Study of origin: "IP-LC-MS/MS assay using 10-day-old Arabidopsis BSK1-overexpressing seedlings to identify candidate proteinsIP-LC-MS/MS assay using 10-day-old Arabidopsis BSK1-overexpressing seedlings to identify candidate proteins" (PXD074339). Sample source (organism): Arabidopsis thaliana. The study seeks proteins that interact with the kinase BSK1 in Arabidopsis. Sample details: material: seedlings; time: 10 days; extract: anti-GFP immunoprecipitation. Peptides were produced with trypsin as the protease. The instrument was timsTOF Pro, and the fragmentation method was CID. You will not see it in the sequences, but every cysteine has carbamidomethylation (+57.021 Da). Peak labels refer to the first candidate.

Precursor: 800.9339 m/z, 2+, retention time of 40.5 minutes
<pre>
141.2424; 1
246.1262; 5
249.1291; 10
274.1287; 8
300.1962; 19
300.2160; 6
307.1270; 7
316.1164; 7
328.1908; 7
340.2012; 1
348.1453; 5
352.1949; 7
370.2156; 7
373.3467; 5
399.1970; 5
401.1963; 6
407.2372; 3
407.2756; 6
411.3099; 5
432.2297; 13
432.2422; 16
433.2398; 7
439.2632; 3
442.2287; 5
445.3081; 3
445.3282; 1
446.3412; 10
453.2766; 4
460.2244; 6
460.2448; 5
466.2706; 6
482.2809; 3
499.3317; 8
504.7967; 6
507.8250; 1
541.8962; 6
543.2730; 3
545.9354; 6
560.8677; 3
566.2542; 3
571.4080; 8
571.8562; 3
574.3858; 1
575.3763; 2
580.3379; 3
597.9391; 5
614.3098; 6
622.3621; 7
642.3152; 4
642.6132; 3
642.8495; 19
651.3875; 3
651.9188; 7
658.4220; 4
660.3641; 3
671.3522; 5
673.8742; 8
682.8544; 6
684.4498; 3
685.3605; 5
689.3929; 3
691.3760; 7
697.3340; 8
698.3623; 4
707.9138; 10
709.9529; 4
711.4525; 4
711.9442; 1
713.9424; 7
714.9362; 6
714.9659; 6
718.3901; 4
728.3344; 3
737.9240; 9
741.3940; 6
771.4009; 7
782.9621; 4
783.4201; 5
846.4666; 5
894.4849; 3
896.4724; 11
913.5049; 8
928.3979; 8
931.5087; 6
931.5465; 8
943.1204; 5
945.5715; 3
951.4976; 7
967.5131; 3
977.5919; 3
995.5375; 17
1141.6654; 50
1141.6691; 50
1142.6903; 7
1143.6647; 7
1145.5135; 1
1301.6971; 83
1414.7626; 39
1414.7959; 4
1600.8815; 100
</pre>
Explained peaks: y4 (445.3081), y6 (689.3929), y8 (931.5087), y8 2+ (466.2706), y10 (1141.6654), y11 (1301.6971), y12 (1414.7626), b3 (300.1962), b4 (460.2244), y8-H2O (913.5049), b8-H2O (894.4849), a4 (432.2297), parent (1600.8815), int(DEA) (316.1164), int(PLEL) (453.2766)
Top candidate: SVICPLELDEAKVK - 90%
Precursor mass error: -0.6 ppm | Matched intensity: 40% | Bonds covered: 6 of 13 | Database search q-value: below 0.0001 | Observed mass: 1599.853 Da | Order not fixed by the main ion series: S1-V2, P5-L6, E7-L8, D9-E10, A11-K14